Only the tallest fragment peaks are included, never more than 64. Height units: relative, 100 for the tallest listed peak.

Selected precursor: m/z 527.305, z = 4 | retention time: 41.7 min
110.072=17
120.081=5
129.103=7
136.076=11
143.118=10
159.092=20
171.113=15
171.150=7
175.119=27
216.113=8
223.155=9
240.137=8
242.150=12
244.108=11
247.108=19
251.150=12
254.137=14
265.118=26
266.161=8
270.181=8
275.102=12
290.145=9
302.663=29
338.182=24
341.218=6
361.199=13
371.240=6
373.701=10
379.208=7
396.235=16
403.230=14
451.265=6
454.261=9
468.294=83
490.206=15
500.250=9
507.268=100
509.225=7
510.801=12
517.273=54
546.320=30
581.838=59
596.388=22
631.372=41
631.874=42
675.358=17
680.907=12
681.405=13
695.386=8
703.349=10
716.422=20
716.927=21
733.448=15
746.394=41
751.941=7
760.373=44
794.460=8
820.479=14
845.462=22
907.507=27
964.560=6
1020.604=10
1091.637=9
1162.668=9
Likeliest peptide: HIQQPAAVVAALSSHKPPVR
Probability: 99%
Also possible: none close
Mods: none | Elemental formula: C94H156N30O25 | Matched intensity: 72% | Cleavages seen: 17 of 19 | Species: Homo sapiens | Neutral mass: 2105.191 Da | Order taken from the database: H1-I2, P18-V19
Ion assignments: 507.268 b4+, 468.294 y4+, 581.838 y11++, 631.874 y12++ isotope, 631.372 y12++, 746.394 b7+, 546.320 y10++, 302.663 b5++, 907.507 y8+, 175.119 y1+, 338.182 b6++, 845.462 b8+, 596.388 y5+, 716.927 y14++ isotope, 716.422 y14++, 675.358 b6+, 110.072 immonium H, 733.448 y6+, 171.113 AV internal, 820.479 y7+, 254.137 b4++, 681.405 y13++ isotope, 361.199 b3-H2O+, 680.907 y13++, 510.801 y9++, 251.150 b2+, 242.150 IQ internal, 373.701 b7++, 143.118 AV-CO internal, 1020.604 y9+, 223.155 a2+, 1091.637 y10+, 454.261 y8++, 1162.668 y11+, 266.161 HK internal, 270.181 AVV internal, 379.208 b3+, 751.941 y15++, 341.218 AAVV internal, 371.240 y3+, 451.265 y4-NH3+

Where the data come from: This sample is of Homo sapiens origin. Precursor fragmentation: HCD.